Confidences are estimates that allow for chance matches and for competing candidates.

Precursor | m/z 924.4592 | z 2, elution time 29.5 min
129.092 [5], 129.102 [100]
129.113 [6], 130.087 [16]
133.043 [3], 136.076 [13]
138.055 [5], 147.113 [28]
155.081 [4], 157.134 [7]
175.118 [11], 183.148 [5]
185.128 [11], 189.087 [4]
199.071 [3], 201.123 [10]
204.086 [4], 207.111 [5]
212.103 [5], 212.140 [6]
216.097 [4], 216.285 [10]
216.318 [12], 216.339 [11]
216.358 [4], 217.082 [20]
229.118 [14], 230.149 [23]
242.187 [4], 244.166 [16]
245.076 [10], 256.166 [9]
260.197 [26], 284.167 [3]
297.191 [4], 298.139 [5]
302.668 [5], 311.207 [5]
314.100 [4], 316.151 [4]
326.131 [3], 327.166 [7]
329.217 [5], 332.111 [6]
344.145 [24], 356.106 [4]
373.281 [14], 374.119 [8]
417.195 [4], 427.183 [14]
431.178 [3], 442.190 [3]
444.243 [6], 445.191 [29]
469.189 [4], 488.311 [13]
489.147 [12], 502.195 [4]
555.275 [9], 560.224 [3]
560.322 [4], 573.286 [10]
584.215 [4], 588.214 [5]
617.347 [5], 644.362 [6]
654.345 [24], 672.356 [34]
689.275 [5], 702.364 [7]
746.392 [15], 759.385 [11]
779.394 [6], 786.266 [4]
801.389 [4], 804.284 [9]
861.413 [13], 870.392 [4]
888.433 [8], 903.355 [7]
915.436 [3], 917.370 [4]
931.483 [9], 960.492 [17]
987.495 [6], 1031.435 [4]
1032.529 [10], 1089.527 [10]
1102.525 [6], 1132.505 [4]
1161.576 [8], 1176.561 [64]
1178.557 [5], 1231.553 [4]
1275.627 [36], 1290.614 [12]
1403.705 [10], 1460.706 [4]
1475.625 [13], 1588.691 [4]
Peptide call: LDDTKVSEVDEEDILK, 99%
Modifications: none | Molecular formula: C78H130N18O33 | Calculated monoisotopic mass: 1846.9048 Da | Matched intensity: 70% | Bond coverage: 14 of 15 | Source protein: Ubiquitin carboxyl-terminal hydrolase (A0A068Y7V6) | Species: Echinococcus multilocularis | Measured neutral mass: 1846.904 Da | Stretches of unproven order: L1-D2
Explained peaks:
y1-H2O	129.10
y1-NH3	130.09
y1	147.11
int DT-CO	189.09
int DT-H2O	199.07
a2	201.12
int TK-H2O	212.14
int DT	217.08
b2	229.12
int TK	230.15
y2-H2O	242.19
int DE	245.08
y2	260.20
int TKV-H2O	311.21
a3	316.15
b3-H2O	326.13
int TKV	329.22
b3	344.15
int DEE-H2O	356.11
y3	373.28
int DEE	374.12
a4	417.20
b4-H2O	427.18
int SEVD	431.18
int DTKV	444.24
b4	445.19
y4	488.31
int DEED	489.15
b5-H2O	555.28
b5	573.29
y5	617.35
a6	644.36
b6-H2O	654.35
b6	672.36
y12++	702.36
y6	746.39
b7	759.39
y14-H2O++	801.39
y7	861.41
b8	888.43
y8	960.49
b9	987.50
y9	1089.53
b10	1102.53
y10	1176.56
b11	1231.55
y11	1275.63
y12	1403.71
b13	1475.63
b14	1588.69

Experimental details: Derived from Echinococcus multilocularis. Recorded for this sample: material: metacestode vesicle tissue; method: nanoLC C18, Q Exactive, data-dependent label-free. Proteins were subjected to digestion with trypsin. The fragmentation method was HCD.